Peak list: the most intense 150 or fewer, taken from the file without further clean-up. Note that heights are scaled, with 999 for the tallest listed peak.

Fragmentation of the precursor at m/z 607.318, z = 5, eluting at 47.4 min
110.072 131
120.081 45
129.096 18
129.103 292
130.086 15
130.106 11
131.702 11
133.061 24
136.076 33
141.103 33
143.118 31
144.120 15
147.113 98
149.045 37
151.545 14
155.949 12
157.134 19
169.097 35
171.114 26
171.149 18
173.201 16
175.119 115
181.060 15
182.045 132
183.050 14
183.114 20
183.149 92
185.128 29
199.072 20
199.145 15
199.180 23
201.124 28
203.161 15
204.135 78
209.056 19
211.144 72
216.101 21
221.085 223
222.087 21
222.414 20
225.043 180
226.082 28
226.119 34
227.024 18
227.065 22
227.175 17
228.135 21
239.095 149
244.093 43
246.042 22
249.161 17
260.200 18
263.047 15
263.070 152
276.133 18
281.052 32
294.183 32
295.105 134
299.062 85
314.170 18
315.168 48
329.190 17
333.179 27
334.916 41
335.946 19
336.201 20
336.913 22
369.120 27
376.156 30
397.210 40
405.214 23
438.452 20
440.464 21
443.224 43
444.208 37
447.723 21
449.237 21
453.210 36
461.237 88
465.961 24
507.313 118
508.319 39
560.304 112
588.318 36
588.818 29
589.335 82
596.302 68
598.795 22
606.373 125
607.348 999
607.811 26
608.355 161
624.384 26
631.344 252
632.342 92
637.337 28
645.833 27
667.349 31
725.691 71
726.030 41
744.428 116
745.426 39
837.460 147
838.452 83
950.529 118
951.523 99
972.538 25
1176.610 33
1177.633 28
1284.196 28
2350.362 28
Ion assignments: 110.072 imm H, 129.103 y1-H2O, 130.086 y1-NH3, 130.106 y1-H2O isotope, 147.113 y1, 204.135 y2, 211.144 b2-NH3, 315.168 y3-H2O, 333.179 y3, 443.224 y4-H2O, 444.208 y4-NH3, 453.210 internal-SHLD, 461.237 y4, 560.304 y5, 631.344 y6, 632.342 y6 isotope, 725.691 b19^3, 726.030 b19^3 isotope, 744.428 y7, 745.426 y7 isotope, 972.538 y9, 1177.633 b10
Possible peptides:
- KVVEINHEDLGHDHVSHLDILAVQEGK at M+1 [fairly confident, 85%]
- another sequence or form [doubtful, 15%]
Calculated mass: 3030.5523 Da
Protein: Zinc transporter ZIP10 (SLC39A10, Q9ULF5)
Species: Homo sapiens
Measured neutral mass: 3031.554 Da (M+1 peak)
Order not shown by the fragments: K1-L10, G11-L18

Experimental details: Taxonomy: Homo sapiens. Protein digestion was performed with trypsin. Tandem mass spectra were obtained by HCD.